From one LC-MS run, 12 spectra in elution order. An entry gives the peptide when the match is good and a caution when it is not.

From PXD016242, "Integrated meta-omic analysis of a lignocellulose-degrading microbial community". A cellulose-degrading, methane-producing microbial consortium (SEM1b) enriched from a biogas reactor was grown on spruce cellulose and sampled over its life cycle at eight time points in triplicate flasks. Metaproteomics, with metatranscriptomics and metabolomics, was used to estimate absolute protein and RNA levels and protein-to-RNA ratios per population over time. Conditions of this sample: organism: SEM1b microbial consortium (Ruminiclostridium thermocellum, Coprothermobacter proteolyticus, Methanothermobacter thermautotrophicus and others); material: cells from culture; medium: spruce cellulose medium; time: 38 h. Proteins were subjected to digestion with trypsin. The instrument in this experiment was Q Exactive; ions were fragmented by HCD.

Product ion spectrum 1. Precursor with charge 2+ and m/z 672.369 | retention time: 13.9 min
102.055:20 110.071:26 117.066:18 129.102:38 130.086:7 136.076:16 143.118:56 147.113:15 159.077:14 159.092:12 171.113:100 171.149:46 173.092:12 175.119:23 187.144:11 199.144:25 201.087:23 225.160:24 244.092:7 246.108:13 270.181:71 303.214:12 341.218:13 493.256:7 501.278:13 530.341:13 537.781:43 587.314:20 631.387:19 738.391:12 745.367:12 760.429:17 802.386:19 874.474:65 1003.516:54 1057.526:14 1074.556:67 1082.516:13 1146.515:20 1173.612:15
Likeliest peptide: GLVAENETNIRK
Estimated confidence: 99%
Next best: none in contention
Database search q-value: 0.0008 | Protein: 3-phosphoshikimate 1-carboxyvinyltransferase (aroA, A3DGD9) | Protein positions: 394-405 | Neutral mass: 1342.723 Da
Assigned peaks: 102.055 = immonium E; 129.102 = y1-H2O; 130.086 = y1-NH3; 143.118 = a2; 147.113 = y1; 171.113 = b2; 173.092 = int. AE-CO; 201.087 = int. AE; 244.092 = int. EN; 270.181 = b3; 303.214 = y2; 341.218 = b4; 493.256 = y8-H2O++; 530.341 = y4; 537.781 = y9++; 587.314 = y10++; 631.387 = y5; 760.429 = y6; 874.474 = y7; 1003.516 = y8; 1057.526 = y9-NH3; 1074.556 = y9; 1173.612 = y10

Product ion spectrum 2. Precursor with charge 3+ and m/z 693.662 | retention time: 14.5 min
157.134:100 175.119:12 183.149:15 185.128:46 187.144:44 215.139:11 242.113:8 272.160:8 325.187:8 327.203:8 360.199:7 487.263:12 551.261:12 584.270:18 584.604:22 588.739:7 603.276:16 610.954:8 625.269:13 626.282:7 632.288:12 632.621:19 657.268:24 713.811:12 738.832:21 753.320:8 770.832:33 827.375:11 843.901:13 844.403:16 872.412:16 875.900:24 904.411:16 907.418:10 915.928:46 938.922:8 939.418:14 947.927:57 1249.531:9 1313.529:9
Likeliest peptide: ALSGPINIHNDH[Carbamidomethyl]SDTM[Oxidation]GAR
Estimated confidence: 60%
Next best: ALSGPINIHND[Carbamidomethyl]HSDTM[Oxidation]GAR, probability 10%
These differ only in where the modification sits.
Neutral mass: 2077.964 Da
Assigned peaks (first sequence): 157.134 = a2; 175.119 = y1; 185.128 = b2; 242.113 = int. SGP; 272.160 = b3; 325.187 = int. PIN; 487.263 = y5-CH4SO; 551.261 = y5; 588.739 = y10++; 603.276 = y16+++; 625.269 = y11-CH4SO++; 632.288 = y17+++; 632.621 = y17+++ isotope; 657.268 = y11++; 713.811 = y12++; 738.832 = y13-CH4SO++; 753.320 = y7; 770.832 = y13++; 827.375 = y14++; 843.901 = y15-CH4SO++; 844.403 = y15-CH4SO++ isotope; 872.412 = y16-CH4SO++; 875.900 = y15++; 904.411 = y16++; 915.928 = y17-CH4SO++; 938.922 = y17-H2O++; 939.418 = y17-NH3++; 947.927 = y17++; 1249.531 = y11-CH4SO; 1313.529 = y11

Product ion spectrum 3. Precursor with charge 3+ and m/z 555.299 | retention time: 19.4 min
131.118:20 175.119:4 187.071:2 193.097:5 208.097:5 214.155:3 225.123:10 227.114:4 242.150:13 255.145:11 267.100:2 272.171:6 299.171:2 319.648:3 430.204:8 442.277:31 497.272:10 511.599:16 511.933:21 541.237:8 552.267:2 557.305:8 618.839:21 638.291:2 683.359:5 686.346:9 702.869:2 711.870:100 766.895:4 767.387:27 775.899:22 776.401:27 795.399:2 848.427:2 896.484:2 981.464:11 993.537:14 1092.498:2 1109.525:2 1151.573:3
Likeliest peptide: IQGESRPPIEDGLPR
Estimated confidence: 99%
Next best: none in contention
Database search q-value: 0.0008 | Protein: Pyrophosphate--fructose 6-phosphate 1-phosphotransferase (pfp, A3DCA6) | Protein positions: 390-404 | Neutral mass: 1662.875 Da
Assigned peaks: 175.119 = y1; 187.071 = int. GE; 214.155 = a2; 225.123 = b2-NH3; 242.150 = b2; 255.145 = y2-NH3; 272.171 = y2; 299.171 = b3; 430.204 = int. GESR; 442.277 = y4; 497.272 = y9++; 552.267 = int. PPIED; 557.305 = y5; 618.839 = y11++; 683.359 = y12++; 686.346 = y6; 702.869 = y13-H2O++; 711.870 = y13++; 766.895 = y14-H2O++; 767.387 = y14-NH3++; 775.899 = y14++; 776.401 = y14++ isotope; 848.427 = b8-NH3; 896.484 = y8; 993.537 = y9

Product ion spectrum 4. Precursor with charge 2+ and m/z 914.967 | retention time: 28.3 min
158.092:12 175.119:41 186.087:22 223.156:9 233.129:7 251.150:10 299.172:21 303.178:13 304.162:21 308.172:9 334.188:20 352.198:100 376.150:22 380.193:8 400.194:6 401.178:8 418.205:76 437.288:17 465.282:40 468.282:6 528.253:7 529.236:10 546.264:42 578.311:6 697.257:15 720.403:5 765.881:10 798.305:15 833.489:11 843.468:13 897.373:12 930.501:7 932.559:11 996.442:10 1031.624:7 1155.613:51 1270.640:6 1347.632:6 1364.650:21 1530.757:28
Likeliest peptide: LTHIPTGIVVTC[Trioxidation]QNER
Estimated confidence: 90%
Next best: none in contention
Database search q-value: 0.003 | Protein: Peptide chain release factor 2 (prfB, L7VLT0) | Protein positions: 234-249 | Neutral mass: 1827.919 Da
Assigned peaks: 158.092 = y1-NH3; 175.119 = y1; 223.156 = int. HI-CO; 251.150 = int. HI; 304.162 = y2; 334.188 = b3-H2O; 352.198 = b3; 400.194 = y3-H2O; 401.178 = y3-NH3; 418.205 = y3; 437.288 = a4; 465.282 = b4; 468.282 = int. PTGIV; 528.253 = y4-H2O; 529.236 = y4-NH3; 546.264 = y4; 697.257 = y5; 720.403 = b7; 798.305 = y6; 833.489 = b8; 897.373 = y7; 932.559 = b9; 996.442 = y8; 1031.624 = b10; 1347.632 = y12-NH3; 1364.650 = y12

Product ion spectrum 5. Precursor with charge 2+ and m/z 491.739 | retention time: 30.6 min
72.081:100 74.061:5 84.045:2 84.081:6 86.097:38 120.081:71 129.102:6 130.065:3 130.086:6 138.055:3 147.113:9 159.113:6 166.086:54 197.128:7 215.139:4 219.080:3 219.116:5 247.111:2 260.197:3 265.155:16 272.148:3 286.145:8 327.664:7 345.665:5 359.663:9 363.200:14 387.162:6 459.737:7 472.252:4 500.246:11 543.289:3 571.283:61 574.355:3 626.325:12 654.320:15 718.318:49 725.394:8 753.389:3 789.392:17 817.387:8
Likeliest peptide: DRDIAM[Oxidation]VF
Estimated confidence: 98%
Next best: none in contention
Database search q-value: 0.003 | Neutral mass: 981.463 Da
Assigned peaks: 72.081 = immonium V; 86.097 = immonium L/I; 120.081 = immonium F; 166.086 = y1; 219.080 = int. AM[Oxidation]; 219.116 = int. M[Oxidation]V-CO; 247.111 = int. M[Oxidation]V; 265.155 = y2; 286.145 = b5++; 359.663 = b6++; 387.162 = b3; 459.737 = precursor-CH4SO++; 472.252 = a4; 500.246 = b4; 543.289 = a5; 571.283 = b5; 654.320 = b6-CH4SO; 718.318 = b6; 753.389 = b7-CH4SO; 789.392 = a7; 817.387 = b7

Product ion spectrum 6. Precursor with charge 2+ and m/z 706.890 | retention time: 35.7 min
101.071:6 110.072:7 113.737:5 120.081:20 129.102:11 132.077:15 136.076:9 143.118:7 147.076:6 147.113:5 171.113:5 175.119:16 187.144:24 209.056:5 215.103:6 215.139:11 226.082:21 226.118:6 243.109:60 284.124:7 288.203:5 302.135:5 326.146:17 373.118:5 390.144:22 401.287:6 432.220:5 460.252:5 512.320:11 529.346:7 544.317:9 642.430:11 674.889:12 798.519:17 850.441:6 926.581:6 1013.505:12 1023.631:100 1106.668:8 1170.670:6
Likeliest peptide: NQM[Oxidation]PQGVLQLLR
Estimated confidence: 99%
Next best: none in contention
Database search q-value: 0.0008 | Protein: Flagellin (fla, L7VMT1) | Protein positions: 403-414 | Neutral mass: 1411.765 Da
Assigned peaks: 101.071 = immonium Q; 175.119 = y1; 226.082 = b2-NH3; 226.118 = int. PQ; 243.109 = b2; 288.203 = y2; 326.146 = b3-CH4SO; 373.118 = b3-NH3; 390.144 = b3; 401.287 = y3; 512.320 = y9++; 529.346 = y4; 642.430 = y5; 674.889 = precursor-CH4SO++; 798.519 = y7; 926.581 = y8; 1023.631 = y9; 1106.668 = y10-CH4SO; 1170.670 = y10

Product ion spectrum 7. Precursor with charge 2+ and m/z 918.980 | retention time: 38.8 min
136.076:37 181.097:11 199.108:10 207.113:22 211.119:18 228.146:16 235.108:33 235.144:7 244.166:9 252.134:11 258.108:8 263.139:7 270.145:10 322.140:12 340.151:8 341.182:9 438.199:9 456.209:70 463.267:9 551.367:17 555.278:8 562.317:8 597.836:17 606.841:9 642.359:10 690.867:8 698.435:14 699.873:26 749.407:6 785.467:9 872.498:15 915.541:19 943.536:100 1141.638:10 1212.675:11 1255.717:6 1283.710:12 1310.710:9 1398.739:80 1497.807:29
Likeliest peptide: ARPLLFSSAPTAADVYAS
Estimated confidence: 99%
Next best: none in contention
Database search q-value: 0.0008 | Protein: 8-amino-7-oxononanoate synthase (COPRO5265_1289, B5Y9Z4) | Protein positions: 262-279 | Neutral mass: 1835.945 Da
Assigned peaks: 136.076 = immonium Y; 181.097 = int. PT-H2O; 199.108 = int. PT; 207.113 = int. FS-CO; 211.119 = b2-NH3; 228.146 = b2; 235.108 = int. FS; 235.144 = int. VY-CO; 252.134 = int. APT-H2O; 258.108 = int. AAD; 263.139 = int. VY; 270.145 = int. APT; 322.140 = y3-H2O; 340.151 = y3; 341.182 = int. APTA; 456.209 = int. PTAAD; 463.267 = b9-H2O++; 551.367 = b5; 555.278 = int. PTAADV; 562.317 = b11-H2O++; 597.836 = b12-H2O++; 606.841 = b12++; 642.359 = b13++; 690.867 = b14-H2O++; 698.435 = b6; 699.873 = b14++; 749.407 = b15++; 785.467 = b7; 872.498 = b8; 915.541 = a9; 943.536 = b9; 1141.638 = b11; 1212.675 = b12; 1255.717 = a13; 1283.710 = b13; 1398.739 = b14; 1497.807 = b15

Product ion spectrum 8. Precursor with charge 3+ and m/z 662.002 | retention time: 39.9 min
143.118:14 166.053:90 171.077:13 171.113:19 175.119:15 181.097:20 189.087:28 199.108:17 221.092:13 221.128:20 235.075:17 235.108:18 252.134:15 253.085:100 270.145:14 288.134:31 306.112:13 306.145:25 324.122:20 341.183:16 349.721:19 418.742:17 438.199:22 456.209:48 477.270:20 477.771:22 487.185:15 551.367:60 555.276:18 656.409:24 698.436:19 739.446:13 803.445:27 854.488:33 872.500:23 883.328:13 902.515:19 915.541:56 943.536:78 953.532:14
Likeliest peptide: ARPLLFSSAPTAADVYASM[Oxidation]
Estimated confidence: 90%
Next best: none in contention
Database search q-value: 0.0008 | Protein: 8-amino-7-oxononanoate synthase (COPRO5265_1289, B5Y9Z4) | Protein positions: 262-280 | Neutral mass: 1982.984 Da
Assigned peaks: 166.053 = y1; 171.113 = int. PT-CO; 181.097 = int. PT-H2O; 189.087 = y2-CH4SO; 199.108 = int. PT; 235.075 = y2-H2O; 235.108 = int. FS; 252.134 = int. APT-H2O; 253.085 = y2; 270.145 = int. APT; 306.112 = y3-H2O; 324.122 = y3; 341.183 = int. APTA; 349.721 = b6++; 456.209 = int. PTAAD; 487.185 = y4; 551.367 = b5; 555.276 = int. PTAADV; 698.436 = b6; 854.488 = b8-H2O; 872.500 = b8; 915.541 = a9; 943.536 = b9

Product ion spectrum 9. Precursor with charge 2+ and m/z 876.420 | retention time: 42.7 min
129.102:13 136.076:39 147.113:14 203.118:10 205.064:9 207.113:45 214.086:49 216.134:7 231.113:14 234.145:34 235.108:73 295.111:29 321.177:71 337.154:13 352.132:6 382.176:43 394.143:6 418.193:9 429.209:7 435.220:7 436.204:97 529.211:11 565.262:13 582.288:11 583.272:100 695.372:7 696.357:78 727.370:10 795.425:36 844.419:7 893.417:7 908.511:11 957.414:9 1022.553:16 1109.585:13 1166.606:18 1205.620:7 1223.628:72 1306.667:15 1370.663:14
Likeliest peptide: YAFM[Oxidation]GGSNLVIFN[Deamidated]SSK
Estimated confidence: 98%
Next best: none in contention
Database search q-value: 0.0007 | Protein: Extracellular solute-binding protein family 1 (Cthe_1020, A3DE73) | Protein positions: 329-344 | Neutral mass: 1750.825 Da
Assigned peaks: 129.102 = y1-H2O; 136.076 = immonium Y; 147.113 = y1; 205.064 = int. M[Oxidation]G; 207.113 = a2; 216.134 = y2-H2O; 234.145 = y2; 235.108 = b2; 295.111 = int. FM[Oxidation]; 321.177 = y3; 352.132 = int. FM[Oxidation]G; 382.176 = b3; 418.193 = y4-H2O; 436.204 = y4; 529.211 = b4; 565.262 = y5-H2O; 583.272 = y5; 696.357 = y6; 795.425 = y7; 844.419 = precursor-CH4SO++; 893.417 = b9-CH4SO; 908.511 = y8; 957.414 = b9; 1022.553 = y9; 1109.585 = y10; 1166.606 = y11; 1205.620 = y12-H2O; 1223.628 = y12; 1306.667 = y13-CH4SO; 1370.663 = y13

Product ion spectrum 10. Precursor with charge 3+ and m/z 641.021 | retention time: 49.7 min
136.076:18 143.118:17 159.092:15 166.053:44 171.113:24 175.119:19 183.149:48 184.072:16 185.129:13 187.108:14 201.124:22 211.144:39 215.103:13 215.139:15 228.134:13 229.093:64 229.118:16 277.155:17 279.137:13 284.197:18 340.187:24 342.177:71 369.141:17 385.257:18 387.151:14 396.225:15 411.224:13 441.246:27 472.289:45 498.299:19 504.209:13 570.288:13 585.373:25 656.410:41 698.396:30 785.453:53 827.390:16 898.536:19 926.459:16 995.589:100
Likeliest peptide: [Carbamidomethyl]-GNLVEEQVPLEALSPLR
Estimated confidence: 70%
Next best: none in contention
Neutral mass: 1920.041 Da
Assigned peaks: 175.119 = y1; 183.149 = int. PL-CO; 185.129 = int. AL; 201.124 = int. LS; 211.144 = int. PL; 228.134 = y4-NH3++; 229.093 = b2; 229.118 = int. VE; 340.187 = int. PLE; 342.177 = b3; 369.141 = int. EEQ-H2O; 385.257 = y3; 387.151 = int. EEQ; 411.224 = int. PLEA; 441.246 = b4; 472.289 = y4; 498.299 = y9++; 570.288 = b5; 585.373 = y5; 656.410 = y6; 785.453 = y7; 827.390 = b7; 898.536 = y8; 926.459 = b8; 995.589 = y9

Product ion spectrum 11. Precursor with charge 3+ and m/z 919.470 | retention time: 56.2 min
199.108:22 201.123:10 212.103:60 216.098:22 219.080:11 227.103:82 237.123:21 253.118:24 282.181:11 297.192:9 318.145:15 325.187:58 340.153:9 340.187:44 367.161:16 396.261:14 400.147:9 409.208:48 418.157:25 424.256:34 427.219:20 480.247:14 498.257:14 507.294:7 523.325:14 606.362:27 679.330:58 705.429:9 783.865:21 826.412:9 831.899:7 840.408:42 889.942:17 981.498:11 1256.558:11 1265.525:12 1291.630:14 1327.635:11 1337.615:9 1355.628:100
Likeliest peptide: AM[Oxidation]EGTVLAHTDGGVPNLVVTVPELSAY
Estimated confidence: 90%
Next best: none in contention
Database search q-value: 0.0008 | Protein: Glucose-6-phosphate isomerase (pgi, A3DBX9) | Protein positions: 365-391 | Neutral mass: 2755.388 Da
Assigned peaks: 219.080 = b2; 253.118 = y2; 325.187 = int. PNL; 340.153 = y3; 340.187 = int. PEL; 424.256 = int. VPNL; 427.219 = int. TVPE; 498.257 = int. PELSA; 523.325 = int. PNLVV; 679.330 = y6; 783.865 = b16++; 831.899 = b17-NH3++; 840.408 = b17++; 889.942 = b18++; 1256.558 = b13; 1291.630 = b14-CH4SO; 1327.635 = a14; 1337.615 = b14-H2O; 1355.628 = b14

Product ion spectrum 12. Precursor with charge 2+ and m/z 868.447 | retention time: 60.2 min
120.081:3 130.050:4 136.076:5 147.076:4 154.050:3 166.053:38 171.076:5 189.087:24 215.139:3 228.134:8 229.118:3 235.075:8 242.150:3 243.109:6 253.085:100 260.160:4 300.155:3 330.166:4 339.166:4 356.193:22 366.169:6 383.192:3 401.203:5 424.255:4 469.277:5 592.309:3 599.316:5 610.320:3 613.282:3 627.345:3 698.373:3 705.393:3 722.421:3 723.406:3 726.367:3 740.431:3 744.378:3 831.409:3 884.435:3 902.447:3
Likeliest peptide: LNQIGTLTETLDAISM[Oxidation]
Estimated confidence: 99%
Next best: none in contention
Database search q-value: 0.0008 | Protein: Enolase (eno, F4LQU7) | Protein positions: 338-353 | Neutral mass: 1734.879 Da
Assigned peaks: 166.053 = y1; 189.087 = y2-CH4SO; 215.139 = int. TL; 228.134 = b2; 229.118 = int. LD; 235.075 = y2-H2O; 242.150 = int. QI; 243.109 = int. NQ; 253.085 = y2; 300.155 = int. LDA; 330.166 = int. TLD; 339.166 = b3-NH3; 356.193 = b3; 366.169 = y3; 401.203 = int. TLDA; 469.277 = b4; 610.320 = b6-NH3; 627.345 = b6; 722.421 = b7-H2O; 723.406 = b7-NH3; 740.431 = b7; 831.409 = y8-CH4SO